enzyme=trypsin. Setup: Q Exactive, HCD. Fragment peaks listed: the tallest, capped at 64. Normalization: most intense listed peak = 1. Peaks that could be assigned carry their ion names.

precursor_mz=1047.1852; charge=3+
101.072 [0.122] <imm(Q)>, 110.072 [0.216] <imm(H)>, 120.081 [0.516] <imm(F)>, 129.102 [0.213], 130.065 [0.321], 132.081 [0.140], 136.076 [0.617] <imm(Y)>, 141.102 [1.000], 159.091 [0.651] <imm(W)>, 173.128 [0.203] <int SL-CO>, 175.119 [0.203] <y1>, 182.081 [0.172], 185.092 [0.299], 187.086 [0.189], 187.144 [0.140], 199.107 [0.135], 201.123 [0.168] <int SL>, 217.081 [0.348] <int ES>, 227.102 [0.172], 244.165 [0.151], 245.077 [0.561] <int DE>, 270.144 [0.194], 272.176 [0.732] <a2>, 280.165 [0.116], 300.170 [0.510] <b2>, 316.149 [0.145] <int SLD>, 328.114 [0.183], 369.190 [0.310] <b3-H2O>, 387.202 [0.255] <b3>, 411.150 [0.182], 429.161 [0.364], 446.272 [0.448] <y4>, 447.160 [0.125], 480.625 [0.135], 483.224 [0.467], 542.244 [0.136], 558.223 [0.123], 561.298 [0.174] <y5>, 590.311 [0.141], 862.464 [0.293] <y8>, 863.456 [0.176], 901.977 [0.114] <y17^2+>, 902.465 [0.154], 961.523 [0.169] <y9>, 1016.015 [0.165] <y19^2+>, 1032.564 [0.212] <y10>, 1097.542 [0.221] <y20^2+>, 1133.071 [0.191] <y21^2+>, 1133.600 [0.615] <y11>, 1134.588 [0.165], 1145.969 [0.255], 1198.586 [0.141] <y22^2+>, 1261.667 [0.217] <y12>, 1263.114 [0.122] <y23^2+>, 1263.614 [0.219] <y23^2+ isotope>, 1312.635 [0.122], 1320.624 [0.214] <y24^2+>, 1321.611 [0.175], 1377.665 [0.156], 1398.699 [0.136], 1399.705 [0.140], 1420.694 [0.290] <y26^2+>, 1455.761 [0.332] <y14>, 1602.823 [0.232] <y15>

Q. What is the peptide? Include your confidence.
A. IWSLDEMAYVESLFGHQTAVTSIDALSR (very strong, 99%)

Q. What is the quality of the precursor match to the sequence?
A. With a calculated m/z of 1047.1850, the error comes to +0.2 ppm.